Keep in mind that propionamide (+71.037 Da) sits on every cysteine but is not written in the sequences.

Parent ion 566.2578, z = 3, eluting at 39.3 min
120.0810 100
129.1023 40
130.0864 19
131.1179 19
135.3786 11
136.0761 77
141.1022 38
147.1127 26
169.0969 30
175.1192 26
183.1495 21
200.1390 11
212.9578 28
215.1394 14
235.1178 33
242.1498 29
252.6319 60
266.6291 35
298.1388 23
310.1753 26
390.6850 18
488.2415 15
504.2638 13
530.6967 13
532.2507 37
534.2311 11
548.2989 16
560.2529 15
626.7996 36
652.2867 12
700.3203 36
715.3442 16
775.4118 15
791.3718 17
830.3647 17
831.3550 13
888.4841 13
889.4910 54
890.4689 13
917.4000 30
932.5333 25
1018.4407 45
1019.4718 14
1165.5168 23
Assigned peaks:
ion	m/z
y1	147.1127
y2	310.1753
y6	715.3442
y7	830.3647
y8	917.4000
y9	1018.4407
y10	1165.5168
y12^2+	700.3203
b2	169.0969
b3	298.1388
b5	532.2507
b5^2+	266.6291
b7^2+	390.6850
y1-H2O	129.1023
y1-NH3	130.0864
a2	141.1022
precursor-H2O^3+	560.2529
int(PH)	235.1178
immonium F	120.0810
immonium Y	136.0761
Sequence: PAEPHFTSDGNSFYK [secure]
Modified residues: none
Calculated mass: 1695.7529 Da
Precursor error: -0.8 ppm
Intensity explained: 58%
Bonds covered: 9 of 14
Organism: Bos taurus
Neutral mass: 1695.752 Da
Residues the ladder does not order: P1-A2, P4-H5, G10-F13

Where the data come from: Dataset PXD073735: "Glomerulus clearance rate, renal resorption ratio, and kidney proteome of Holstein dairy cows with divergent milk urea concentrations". Sample from Bos taurus. Cleavage enzyme: trypsin. Instrument for these spectra: Q Exactive HF.